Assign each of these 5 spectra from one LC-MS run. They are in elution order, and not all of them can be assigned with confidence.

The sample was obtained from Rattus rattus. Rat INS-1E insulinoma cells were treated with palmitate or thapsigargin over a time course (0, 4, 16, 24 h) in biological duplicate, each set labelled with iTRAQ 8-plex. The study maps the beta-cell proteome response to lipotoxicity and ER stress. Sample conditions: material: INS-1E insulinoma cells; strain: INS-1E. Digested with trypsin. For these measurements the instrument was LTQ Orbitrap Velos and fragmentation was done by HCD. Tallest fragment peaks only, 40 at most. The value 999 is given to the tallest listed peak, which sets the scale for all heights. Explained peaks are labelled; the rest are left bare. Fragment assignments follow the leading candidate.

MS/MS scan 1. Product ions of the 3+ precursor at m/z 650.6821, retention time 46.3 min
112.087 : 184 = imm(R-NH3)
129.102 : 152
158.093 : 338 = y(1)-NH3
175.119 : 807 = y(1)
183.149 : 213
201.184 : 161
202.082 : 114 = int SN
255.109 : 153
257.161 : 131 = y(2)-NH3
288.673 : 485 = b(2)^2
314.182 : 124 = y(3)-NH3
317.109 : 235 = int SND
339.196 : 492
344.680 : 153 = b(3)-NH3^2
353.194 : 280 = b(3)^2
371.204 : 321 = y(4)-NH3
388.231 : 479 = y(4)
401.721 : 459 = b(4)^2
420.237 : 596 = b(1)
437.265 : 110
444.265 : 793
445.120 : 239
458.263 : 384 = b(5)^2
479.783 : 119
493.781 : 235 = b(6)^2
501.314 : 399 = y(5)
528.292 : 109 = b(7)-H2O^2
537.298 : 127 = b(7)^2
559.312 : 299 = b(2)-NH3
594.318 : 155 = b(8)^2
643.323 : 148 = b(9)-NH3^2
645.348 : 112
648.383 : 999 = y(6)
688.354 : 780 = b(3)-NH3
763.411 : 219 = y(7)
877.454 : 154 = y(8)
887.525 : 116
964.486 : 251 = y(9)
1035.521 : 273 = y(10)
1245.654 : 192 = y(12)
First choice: (itraq8)-DREPLASNDFLGGVR
Estimated confidence: 0.99
Modified residues: an iTRAQ 8-plex tag on the N-terminus | Bonds covered: 12 of 14 | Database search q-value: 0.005 | Termini: one end was not made by the enzyme | Residues the ladder does not order: G12-V14

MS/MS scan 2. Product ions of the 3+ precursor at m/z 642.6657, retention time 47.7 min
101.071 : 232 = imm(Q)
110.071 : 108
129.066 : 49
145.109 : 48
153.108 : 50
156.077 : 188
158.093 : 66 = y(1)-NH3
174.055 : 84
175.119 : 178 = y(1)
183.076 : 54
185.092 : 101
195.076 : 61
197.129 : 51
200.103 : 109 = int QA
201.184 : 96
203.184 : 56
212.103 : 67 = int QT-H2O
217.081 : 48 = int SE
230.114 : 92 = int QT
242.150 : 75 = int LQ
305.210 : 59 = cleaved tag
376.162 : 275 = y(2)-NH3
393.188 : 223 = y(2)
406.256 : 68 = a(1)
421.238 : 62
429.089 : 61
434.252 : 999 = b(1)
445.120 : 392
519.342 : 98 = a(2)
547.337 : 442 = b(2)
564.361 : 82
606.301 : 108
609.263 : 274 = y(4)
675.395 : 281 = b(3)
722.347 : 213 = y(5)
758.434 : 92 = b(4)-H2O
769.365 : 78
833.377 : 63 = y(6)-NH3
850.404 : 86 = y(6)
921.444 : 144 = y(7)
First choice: (itraq8)-ELQTTQAQLSEW(diox)R
Estimated confidence: 0.90
Modified residues: an iTRAQ 8-plex tag on the N-terminus and dioxidation on W12 | Bonds covered: 9 of 12 | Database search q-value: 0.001 | Residues the ladder does not order: T4-Q6, S10-E11

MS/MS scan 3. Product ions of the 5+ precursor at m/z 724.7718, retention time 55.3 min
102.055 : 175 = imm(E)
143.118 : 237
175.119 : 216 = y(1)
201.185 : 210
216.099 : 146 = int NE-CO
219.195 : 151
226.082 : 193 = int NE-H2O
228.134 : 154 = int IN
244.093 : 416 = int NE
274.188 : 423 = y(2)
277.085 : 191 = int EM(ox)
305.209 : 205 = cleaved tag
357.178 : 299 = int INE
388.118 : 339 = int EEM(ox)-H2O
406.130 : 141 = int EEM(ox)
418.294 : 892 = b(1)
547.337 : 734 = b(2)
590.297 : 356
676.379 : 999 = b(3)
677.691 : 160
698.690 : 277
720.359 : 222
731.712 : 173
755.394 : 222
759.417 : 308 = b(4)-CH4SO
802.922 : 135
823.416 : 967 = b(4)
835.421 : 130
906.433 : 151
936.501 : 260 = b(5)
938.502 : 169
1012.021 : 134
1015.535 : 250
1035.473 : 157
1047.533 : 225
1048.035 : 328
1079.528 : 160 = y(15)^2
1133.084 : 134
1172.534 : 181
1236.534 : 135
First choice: (itraq8)-LEEM(ox)INELAVAMTAVK(itraq8)HEQEYM(diox)EVR
Estimated confidence: 0.25
Not ruled out: (itraq8)-LEEM(ox)INELAVAM(diox)TAVK(itraq8)HEQEYMEVR, probability 0.15

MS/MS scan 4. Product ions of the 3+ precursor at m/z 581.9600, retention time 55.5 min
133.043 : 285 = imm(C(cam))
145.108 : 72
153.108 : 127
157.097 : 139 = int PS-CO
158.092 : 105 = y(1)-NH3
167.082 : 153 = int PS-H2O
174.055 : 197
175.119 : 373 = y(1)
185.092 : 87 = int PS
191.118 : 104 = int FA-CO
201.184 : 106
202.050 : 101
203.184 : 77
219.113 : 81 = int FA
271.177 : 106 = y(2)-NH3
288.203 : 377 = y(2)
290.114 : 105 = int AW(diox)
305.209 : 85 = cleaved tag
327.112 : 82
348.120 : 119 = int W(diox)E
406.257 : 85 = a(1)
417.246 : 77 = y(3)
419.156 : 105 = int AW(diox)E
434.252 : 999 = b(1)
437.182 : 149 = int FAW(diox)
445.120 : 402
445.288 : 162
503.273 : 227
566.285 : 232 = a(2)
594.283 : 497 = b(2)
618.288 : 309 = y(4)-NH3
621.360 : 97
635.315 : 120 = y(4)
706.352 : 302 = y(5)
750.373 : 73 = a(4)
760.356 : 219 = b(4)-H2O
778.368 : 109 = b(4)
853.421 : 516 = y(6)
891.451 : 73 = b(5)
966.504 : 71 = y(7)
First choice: (itraq8)-EC(cam)PSIFAW(diox)EIR
Estimated confidence: 0.90
Modified residues: an iTRAQ 8-plex tag on the N-terminus, carbamidomethylation on C2 and dioxidation on W8 | Bonds covered: 9 of 10 | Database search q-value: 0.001 | Residues the ladder does not order: P3-S4

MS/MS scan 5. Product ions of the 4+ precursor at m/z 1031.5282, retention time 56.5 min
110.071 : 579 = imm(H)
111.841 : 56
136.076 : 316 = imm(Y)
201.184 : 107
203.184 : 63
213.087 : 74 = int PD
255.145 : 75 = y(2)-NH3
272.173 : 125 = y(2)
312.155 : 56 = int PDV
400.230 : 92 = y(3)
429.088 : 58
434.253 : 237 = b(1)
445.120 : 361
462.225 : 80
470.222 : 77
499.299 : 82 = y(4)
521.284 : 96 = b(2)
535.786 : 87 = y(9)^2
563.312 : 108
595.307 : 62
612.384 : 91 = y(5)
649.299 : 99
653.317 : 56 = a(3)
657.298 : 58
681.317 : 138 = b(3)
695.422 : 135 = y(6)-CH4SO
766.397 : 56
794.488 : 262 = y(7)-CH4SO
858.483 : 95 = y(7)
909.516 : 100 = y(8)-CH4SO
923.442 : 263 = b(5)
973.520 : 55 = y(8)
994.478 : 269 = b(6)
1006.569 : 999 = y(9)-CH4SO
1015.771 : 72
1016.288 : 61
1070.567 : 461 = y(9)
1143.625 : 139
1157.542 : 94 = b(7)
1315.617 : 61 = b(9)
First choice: (itraq8)-ESC(cam)LEAYTGIVQGLK(itraq8)GDQENVH(ox)PDVM(ox)LVQPR
Estimated confidence: 0.35